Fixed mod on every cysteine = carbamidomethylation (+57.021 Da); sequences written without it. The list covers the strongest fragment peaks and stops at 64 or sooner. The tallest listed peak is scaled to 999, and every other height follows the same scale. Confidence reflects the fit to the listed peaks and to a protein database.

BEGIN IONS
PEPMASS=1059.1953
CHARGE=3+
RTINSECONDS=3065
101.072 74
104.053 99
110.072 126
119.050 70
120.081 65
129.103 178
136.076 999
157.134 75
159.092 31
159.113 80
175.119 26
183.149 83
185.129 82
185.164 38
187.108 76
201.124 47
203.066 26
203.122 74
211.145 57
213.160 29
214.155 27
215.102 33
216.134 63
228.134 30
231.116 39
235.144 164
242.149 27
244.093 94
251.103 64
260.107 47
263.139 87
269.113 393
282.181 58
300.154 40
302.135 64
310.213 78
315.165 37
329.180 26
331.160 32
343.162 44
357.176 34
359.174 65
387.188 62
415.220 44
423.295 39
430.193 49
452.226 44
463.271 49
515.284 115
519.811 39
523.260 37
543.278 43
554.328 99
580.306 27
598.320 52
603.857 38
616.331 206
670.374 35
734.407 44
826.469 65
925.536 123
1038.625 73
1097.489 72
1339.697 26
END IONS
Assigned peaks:
269.113 y2 +YS
185.129 b2 +LA
300.154 b3 +D
387.188 b4 +S
515.284 b5 +K
616.331 b6 +T
826.469 b8 +PI
925.536 b9 +V
463.271 b9++
1038.625 b10 +L
519.811 b10++
670.374 b13++ +SVD
734.407 b14++ +Q
251.103 y2-H2O
598.320 b6-H2O
554.328 b11-H2O++
603.857 b12-H2O++
157.134 a2
159.113 SV-CO internal
183.149 PI-CO internal
185.164 IV-CO internal
187.108 SV internal
201.124 LS internal
203.066 DS internal
203.122 MV-CO internal
211.145 PI internal
213.160 IV internal
214.155 QI-CO internal
215.102 VD internal
216.134 SK internal
228.134 VQ internal
231.116 MV internal
235.144 VY-CO internal
242.149 QI internal
244.093 DQ internal
260.107 QM internal
263.139 VY internal
302.135 SVD internal
310.213 PIV internal
315.165 SVQ internal
331.160 DSK internal
343.162 VDQ internal
357.176 DQI internal
359.174 VQM internal
415.220 LSVD internal
423.295 PIVL internal
430.193 SVDQ internal
452.226 HSVQ internal
101.072 imm Q
104.053 imm M
110.072 imm H
136.076 imm Y
Leading candidate: LADSKTPIVLSVDQIGEDSSVAHSVQMVYS
Match confidence: strong
Molecular formula: C137H223N35O49S | Theoretical neutral mass: 3174.5755 Da | Mass error: -3.6 ppm | Precursor neutral mass: 3174.564 Da | Termini: one end was not made by the enzyme | Residues the ladder does not order: L1-A2, P7-I8, S11-D13, I15-V28, Y29-S30

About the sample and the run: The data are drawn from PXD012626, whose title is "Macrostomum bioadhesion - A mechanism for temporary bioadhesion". Organism(s): Macrostomum lignano. Recorded for this sample: strain: DV1. Protease: trypsin. Mass spectrometer: Q Exactive. Fragmentation method: HCD.